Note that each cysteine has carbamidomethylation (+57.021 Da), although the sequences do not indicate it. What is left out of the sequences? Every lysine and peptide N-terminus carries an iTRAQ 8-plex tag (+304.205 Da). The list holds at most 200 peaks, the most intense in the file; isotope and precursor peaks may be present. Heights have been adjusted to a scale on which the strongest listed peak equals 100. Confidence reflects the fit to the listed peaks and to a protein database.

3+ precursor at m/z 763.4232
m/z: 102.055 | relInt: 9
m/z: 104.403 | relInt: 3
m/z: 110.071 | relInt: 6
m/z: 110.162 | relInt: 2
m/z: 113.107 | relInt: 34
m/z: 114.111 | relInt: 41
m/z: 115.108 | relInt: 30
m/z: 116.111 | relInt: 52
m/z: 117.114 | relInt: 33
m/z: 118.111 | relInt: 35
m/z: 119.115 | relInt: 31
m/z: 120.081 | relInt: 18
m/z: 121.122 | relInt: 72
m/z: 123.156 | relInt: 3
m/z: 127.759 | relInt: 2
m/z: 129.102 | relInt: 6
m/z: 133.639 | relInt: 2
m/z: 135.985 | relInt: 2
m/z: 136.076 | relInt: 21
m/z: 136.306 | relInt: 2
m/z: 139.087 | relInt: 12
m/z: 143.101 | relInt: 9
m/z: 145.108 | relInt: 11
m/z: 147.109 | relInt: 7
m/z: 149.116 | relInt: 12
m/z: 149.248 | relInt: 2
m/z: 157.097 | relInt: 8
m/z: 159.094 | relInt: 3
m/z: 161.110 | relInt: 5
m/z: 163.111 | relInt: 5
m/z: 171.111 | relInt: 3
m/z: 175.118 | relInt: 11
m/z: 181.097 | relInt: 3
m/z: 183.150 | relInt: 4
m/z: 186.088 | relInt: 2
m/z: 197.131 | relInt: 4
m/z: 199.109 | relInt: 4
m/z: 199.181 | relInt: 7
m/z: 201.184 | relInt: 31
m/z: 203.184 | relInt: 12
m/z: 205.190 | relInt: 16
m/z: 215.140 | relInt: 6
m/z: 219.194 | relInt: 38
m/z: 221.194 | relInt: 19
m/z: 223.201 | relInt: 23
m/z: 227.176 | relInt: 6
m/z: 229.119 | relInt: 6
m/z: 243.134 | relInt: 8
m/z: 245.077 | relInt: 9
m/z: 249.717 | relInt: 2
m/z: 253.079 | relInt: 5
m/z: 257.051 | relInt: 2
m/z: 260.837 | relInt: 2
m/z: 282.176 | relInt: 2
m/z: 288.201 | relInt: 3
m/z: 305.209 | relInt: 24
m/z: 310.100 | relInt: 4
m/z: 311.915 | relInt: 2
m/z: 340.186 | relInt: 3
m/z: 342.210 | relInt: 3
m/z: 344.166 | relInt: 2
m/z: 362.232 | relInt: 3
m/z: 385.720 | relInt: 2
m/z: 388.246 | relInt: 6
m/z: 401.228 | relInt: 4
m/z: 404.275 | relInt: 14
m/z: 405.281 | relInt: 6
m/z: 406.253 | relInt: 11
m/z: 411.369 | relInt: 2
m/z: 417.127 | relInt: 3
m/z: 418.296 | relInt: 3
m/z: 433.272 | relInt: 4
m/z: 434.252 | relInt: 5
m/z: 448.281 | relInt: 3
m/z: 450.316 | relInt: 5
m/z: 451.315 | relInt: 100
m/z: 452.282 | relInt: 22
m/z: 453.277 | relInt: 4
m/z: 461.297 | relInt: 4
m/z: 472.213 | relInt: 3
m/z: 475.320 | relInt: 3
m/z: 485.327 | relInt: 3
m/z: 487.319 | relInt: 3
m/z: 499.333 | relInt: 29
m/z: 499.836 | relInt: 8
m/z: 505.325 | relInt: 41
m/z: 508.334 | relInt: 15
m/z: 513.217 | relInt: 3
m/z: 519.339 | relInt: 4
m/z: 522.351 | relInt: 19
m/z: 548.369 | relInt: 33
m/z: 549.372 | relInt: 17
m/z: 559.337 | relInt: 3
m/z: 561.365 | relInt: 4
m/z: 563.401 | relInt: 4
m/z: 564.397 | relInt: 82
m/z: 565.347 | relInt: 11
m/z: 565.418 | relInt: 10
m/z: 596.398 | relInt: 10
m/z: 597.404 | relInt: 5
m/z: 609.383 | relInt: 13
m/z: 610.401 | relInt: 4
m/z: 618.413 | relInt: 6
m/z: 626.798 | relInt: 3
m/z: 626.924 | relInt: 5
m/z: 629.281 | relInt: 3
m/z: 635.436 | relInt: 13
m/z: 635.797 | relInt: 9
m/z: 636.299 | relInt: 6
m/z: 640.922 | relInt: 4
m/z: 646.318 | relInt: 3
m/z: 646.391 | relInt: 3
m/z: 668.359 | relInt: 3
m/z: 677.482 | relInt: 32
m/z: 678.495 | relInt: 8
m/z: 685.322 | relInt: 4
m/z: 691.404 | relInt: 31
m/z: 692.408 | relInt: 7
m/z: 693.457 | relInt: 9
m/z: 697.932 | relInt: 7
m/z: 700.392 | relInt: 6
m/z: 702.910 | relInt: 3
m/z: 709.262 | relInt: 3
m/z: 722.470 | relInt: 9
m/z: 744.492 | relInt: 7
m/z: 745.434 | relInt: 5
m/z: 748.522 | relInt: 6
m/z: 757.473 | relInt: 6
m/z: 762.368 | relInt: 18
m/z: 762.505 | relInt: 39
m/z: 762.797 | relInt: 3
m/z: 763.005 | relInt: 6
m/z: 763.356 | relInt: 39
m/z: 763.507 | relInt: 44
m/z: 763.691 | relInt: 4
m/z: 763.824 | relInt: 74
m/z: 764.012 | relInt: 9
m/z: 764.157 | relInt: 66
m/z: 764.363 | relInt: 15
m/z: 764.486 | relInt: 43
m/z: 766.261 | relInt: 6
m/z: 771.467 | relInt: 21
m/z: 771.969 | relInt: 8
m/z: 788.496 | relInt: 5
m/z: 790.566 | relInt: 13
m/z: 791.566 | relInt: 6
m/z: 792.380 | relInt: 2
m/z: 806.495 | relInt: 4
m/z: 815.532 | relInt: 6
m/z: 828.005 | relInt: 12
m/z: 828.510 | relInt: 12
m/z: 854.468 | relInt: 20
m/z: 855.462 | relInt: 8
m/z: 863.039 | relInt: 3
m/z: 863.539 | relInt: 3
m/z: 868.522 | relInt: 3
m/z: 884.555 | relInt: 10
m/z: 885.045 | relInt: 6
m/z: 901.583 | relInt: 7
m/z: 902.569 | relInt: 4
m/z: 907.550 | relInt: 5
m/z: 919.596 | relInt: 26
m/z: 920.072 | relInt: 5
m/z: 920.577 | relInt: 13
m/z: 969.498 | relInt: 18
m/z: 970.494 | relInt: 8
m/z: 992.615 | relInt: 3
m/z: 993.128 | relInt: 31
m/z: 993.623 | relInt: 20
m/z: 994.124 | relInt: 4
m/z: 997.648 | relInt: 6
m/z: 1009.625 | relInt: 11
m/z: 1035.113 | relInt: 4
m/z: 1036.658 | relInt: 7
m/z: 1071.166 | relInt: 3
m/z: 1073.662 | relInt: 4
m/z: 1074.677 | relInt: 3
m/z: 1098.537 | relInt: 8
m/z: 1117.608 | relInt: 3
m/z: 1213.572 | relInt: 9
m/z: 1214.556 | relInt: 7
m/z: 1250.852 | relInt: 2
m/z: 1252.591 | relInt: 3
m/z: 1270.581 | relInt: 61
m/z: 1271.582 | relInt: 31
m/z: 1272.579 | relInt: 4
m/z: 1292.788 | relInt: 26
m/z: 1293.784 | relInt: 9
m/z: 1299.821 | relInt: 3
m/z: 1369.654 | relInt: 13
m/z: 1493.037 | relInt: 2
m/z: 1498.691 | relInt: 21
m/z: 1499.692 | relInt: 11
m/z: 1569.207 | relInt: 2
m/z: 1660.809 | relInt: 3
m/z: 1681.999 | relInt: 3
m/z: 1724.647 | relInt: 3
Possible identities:
1) TVWYDEN(+0.98)GVELLLK [98%]
Modified residues: deamidation on N7; Calculated monoisotopic mass: 2287.2561 Da; Precursor error: -3.6 ppm; Matched intensity: 39%; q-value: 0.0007; Source protein: Pyridine nucleotide-disulfide oxidoreductase domain-containing protein 1 (PTTT1_LOCUS9729, A0A8J9TG59); Location: 77-90; Taxon: Phaeodactylum tricornutum; Observed mass: 2287.248 Da
Annotation:
451.315  y(1)
564.397  y(2)
677.482  y(3)
790.566  y(4)
919.596  y(5)
406.253  b(1)
505.325  b(2)
691.404  b(3)
854.468  b(4)
969.498  b(5)
1098.537  b(6)
1213.572  b(7)
1270.581  b(8)
1369.654  b(9)
1498.691  b(10)
902.569  y(5)-NH3
487.319  b(2)-H2O
102.055  imm. E
136.076  imm. Y
305.209  whole tag
113.107  tag reporter
114.111  tag reporter
115.108  tag reporter
116.111  tag reporter
117.114  tag reporter
118.111  tag reporter
119.115  tag reporter
121.122  tag reporter
692.408  b(3) isotope
791.566  y(4) isotope
970.494  b(5) isotope
1271.582  b(8) isotope
1272.579  b(8) 2nd isotope
1499.692  b(10) isotope

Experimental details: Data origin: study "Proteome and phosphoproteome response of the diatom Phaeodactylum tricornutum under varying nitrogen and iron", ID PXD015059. The sample analysed here came from Phaeodactylum tricornutum. Sample conditions: material: cells. Proteins were digested with trypsin. Analysis was carried out on LTQ Orbitrap Velos.